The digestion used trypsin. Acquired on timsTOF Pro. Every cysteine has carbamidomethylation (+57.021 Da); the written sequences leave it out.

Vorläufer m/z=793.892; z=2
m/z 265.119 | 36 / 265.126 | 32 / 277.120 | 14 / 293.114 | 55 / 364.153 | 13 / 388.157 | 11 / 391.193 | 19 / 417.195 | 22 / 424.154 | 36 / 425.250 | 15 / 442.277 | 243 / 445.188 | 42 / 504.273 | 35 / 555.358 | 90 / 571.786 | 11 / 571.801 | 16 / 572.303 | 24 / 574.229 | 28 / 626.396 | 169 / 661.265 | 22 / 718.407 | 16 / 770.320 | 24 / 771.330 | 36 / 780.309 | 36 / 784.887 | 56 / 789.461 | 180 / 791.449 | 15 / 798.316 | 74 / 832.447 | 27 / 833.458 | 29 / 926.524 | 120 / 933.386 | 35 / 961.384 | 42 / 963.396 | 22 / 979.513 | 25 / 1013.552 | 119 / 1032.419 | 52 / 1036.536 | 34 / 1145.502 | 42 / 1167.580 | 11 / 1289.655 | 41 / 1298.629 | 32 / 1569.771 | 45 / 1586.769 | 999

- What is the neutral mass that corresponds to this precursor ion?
  The expression (m/z − 1.00728) × 2 evaluates to 1585.769 Da.

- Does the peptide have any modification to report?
  Yes. Modification list: cyclisation to pyroglutamate on the N-terminus.

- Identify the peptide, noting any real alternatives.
  - [Gln->pyro-Glu]-QWYEAHYAIPLGR (confidence 0.99)

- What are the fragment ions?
  425.250 = y4-NH3, 442.277 = y4, 555.358 = y5, 626.396 = y6, 661.265 = b5, 770.320 = a6, 780.309 = b6-H2O, 784.887 = parent-H2O 2+, 789.461 = y7, 798.316 = b6, 926.524 = y8, 933.386 = a7, 961.384 = b7, 1032.419 = b8, 1145.502 = b9, 1289.655 = y11, 1586.769 = parent

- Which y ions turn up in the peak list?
  y4, y5, y6, y7, y8 and y11.

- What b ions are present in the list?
  b5, b6, b7, b8 and b9.

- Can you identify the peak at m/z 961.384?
  The peak at m/z 961.384 is the ion b7, which here means the first 7 residues (QWYEAHY), charge 1+.

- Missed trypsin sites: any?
  Count: 0.